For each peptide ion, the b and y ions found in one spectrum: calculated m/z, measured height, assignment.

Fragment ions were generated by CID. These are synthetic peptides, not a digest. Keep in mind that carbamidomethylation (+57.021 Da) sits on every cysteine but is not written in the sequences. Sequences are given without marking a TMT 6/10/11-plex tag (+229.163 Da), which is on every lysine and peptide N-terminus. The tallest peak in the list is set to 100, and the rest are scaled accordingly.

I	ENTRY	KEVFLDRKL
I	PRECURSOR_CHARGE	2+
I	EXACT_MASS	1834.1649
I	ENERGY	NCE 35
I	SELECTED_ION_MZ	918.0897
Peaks
489.360 : 10 y2
560.358 : 2 y7^2
587.428 : 16 b1
595.863 : 1 b6^2
624.879 : 1 y8^2
645.461 : 91 y3
673.913 : 9 b7^2
716.471 : 20 b2
760.488 : 7 y4
815.539 : 8 b3
852.542 : 21 b8^2
873.572 : 13 y5
962.608 : 6 b4
1020.640 : 9 y6
1075.692 : 8 b5
1119.709 : 16 y7
1190.719 : 100 b6
1248.751 : 12 y8
1346.820 : 4 b7

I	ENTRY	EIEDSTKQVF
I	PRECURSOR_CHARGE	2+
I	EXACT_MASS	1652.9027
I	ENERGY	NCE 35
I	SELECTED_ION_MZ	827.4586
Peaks
359.213 : 11 b1
472.297 : 7 b2
601.339 : 12 b3
631.356 : 21 b7^2
695.385 : 85 b8^2
716.366 : 49 b4
744.919 : 100 b9^2
750.471 : 9 y4
803.398 : 8 b5
851.519 : 6 y5
904.446 : 2 b6
938.551 : 42 y6
1053.578 : 11 y7
1182.620 : 8 y8
1261.704 : 2 b7
1295.704 : 8 y9

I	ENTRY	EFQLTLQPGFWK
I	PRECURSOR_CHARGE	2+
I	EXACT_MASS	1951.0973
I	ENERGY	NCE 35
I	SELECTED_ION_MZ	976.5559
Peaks
359.213 : 5 b1
376.276 : 8 y1
506.281 : 5 b2
562.355 : 10 y2
634.340 : 19 b3
709.423 : 4 y3
747.424 : 17 b4
766.445 : 8 y4
848.472 : 19 b5
863.498 : 100 y5
961.556 : 16 b6
991.556 : 7 y6
1089.614 : 65 b7
1104.640 : 11 y7
1205.688 : 15 y8
1243.688 : 1 b9
1318.772 : 8 y9
1390.757 : 4 b10
1446.831 : 4 y10
1576.836 : 4 b11
1593.899 : 5 y11

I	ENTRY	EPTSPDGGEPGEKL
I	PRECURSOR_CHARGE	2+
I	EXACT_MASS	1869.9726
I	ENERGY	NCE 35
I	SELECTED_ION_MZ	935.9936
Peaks
359.213 : 32 b1
456.266 : 3 b2
489.360 : 13 y2
557.313 : 5 b3
614.325 : 7 y10^2
618.402 : 4 y3
644.345 : 19 b4
657.841 : 7 y11^2
675.424 : 4 y4
708.364 : 2 y12^2
741.398 : 6 b5
756.891 : 25 y13^2
772.477 : 91 y5
856.425 : 100 b6
870.446 : 31 b13^2
901.519 : 5 y6
913.446 : 7 b7
958.541 : 5 y7
970.468 : 4 b8
1015.562 : 92 y8
1099.510 : 32 b9
1130.589 : 3 y9
1196.563 : 1 b10
1227.642 : 23 y10
1253.585 : 2 b11
1314.674 : 5 y11
1382.627 : 8 b12
1415.722 : 1 y12
1512.774 : 29 y13

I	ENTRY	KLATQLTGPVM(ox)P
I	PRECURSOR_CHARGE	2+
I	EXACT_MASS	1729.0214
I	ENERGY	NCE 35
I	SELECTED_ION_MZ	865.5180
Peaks
459.227 : 15 y4
516.249 : 18 y5
557.373 : 18 b6^2
587.428 : 12 b1
607.897 : 41 b7^2
617.296 : 24 y6
636.408 : 59 b8^2
684.934 : 32 b9^2
700.512 : 12 b2
730.380 : 9 y7
771.549 : 15 b3
807.986 : 3 b11^2
872.597 : 6 b4
1000.656 : 32 b5
1113.740 : 85 b6
1143.608 : 3 y11
1214.787 : 100 b7
1271.809 : 59 b8

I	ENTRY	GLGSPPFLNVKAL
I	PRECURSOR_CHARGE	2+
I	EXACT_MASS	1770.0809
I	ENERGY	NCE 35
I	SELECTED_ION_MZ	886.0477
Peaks
287.192 : 16 b1
400.276 : 28 b2
457.297 : 44 b3
517.334 : 26 y7^2
544.329 : 100 b4
560.397 : 33 y3
614.387 : 63 y9^2
641.382 : 5 b5
659.465 : 16 y4
686.414 : 5 y11^2
738.435 : 2 b6
773.508 : 30 y5
998.587 : 12 b8
1033.661 : 5 y7
1112.630 : 12 b9
1130.714 : 16 y8
1211.699 : 14 b10
1227.766 : 58 y9
1314.798 : 5 y10
1371.820 : 7 y11
1484.904 : 5 y12

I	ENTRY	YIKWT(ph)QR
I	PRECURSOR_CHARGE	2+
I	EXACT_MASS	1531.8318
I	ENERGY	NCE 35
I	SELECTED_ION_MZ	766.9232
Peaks
303.178 : 100 y2
335.639 : 21 y4^2
393.234 : 47 b1
484.192 : 7 y3
506.318 : 75 b2
514.268 : 42 y5^2
525.331 : 13 b4^2
570.810 : 13 y6^2
615.838 : 13 b5^2
670.271 : 23 y4
679.867 : 34 b6^2
863.576 : 59 b3
1027.529 : 44 y5
1049.655 : 33 b4
1140.613 : 21 y6
1230.669 : 6 b5
1358.727 : 22 b6

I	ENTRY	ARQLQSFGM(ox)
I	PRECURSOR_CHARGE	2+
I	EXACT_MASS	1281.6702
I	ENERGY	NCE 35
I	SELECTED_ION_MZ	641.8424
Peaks
457.308 : 40 b2
530.809 : 60 b7^2
559.319 : 100 b8^2
826.376 : 20 y7

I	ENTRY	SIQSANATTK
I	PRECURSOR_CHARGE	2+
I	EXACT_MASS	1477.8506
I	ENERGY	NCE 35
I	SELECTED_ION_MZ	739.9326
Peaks
317.202 : 24 b1
376.276 : 93 y1
382.229 : 7 y5^2
430.286 : 86 b2
461.264 : 3 y7^2
477.323 : 41 y2
525.293 : 7 y8^2
558.345 : 55 b3
578.371 : 66 y3
581.835 : 28 y9^2
645.377 : 76 b4
649.408 : 48 y4
716.414 : 100 b5
763.451 : 45 y5
830.457 : 10 b6
834.488 : 24 y6
901.494 : 17 b7
921.520 : 59 y7
1002.542 : 28 b8
1049.579 : 34 y8
1103.589 : 14 b9
1162.663 : 24 y9